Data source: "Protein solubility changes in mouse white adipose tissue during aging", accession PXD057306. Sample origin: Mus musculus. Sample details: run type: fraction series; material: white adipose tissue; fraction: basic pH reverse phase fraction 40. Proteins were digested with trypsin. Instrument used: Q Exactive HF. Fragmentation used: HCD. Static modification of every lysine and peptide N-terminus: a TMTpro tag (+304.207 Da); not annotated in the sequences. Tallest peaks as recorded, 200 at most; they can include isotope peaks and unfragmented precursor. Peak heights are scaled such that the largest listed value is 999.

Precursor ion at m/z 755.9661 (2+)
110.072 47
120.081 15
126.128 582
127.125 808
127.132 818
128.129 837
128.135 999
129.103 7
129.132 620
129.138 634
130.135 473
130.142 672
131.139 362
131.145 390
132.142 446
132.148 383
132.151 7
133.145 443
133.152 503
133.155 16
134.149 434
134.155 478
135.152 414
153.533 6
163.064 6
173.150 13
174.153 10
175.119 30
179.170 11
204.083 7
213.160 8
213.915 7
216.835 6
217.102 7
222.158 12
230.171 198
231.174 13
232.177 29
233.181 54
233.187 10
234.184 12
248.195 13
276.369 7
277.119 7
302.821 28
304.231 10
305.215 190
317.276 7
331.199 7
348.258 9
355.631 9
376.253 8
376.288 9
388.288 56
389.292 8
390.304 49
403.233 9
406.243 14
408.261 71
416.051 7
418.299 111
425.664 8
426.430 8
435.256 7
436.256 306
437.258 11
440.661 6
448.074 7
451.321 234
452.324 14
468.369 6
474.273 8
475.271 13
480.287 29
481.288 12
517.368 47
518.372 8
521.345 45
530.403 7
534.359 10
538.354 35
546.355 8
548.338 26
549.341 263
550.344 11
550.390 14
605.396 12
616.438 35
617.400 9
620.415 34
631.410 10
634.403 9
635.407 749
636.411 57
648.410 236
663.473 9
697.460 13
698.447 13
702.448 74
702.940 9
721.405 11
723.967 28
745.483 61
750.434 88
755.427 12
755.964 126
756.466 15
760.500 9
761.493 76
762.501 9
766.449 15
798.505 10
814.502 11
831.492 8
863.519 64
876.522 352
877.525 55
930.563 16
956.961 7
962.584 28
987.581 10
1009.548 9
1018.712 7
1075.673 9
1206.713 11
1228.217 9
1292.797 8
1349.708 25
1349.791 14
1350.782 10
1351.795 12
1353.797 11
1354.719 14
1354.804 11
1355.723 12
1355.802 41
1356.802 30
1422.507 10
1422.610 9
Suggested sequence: MLVLDPSK (confident)
Modifications: only the fixed ones; Molecular formula: C56[13C]14H121N11[15N]4O18S; Calculated monoisotopic mass: 1509.9086 Da; Precursor error: +6.0 ppm; Cleavages seen: 7 of 7; Source protein: Serine/threonine-protein kinase SIK2 (Sik2, Q8CFH6); Observed mass: 1509.918 Da; Order taken from the database: none
Ion assignments:
126.13 reporter ion
127.13 reporter ion
127.13 reporter ion
128.13 reporter ion
128.14 reporter ion
129.13 reporter ion
129.14 reporter ion
130.14 reporter ion
130.14 reporter ion
131.14 reporter ion
131.15 reporter ion
132.14 reporter ion
132.15 reporter ion
132.15 reporter ion
133.15 reporter ion
133.15 reporter ion
133.16 reporter ion
134.15 reporter ion
134.16 reporter ion
135.15 reporter ion
213.16 internal LV
305.22 tag ion
408.26 a1
436.26 b1
437.26 b1 isotope
451.32 y1
452.32 y1 isotope
521.35 a2
538.35 y2
549.34 b2
550.34 b2 isotope
617.40 y3-H2O
620.42 a3
635.41 y3
636.41 y3 isotope
648.41 b3
750.43 y4
755.96 precursor 2+
756.47 precursor 2+ isotope
761.49 b4
762.50 b4 isotope
863.52 y5
876.52 b5
877.53 b5 isotope
962.58 y6
1075.67 y7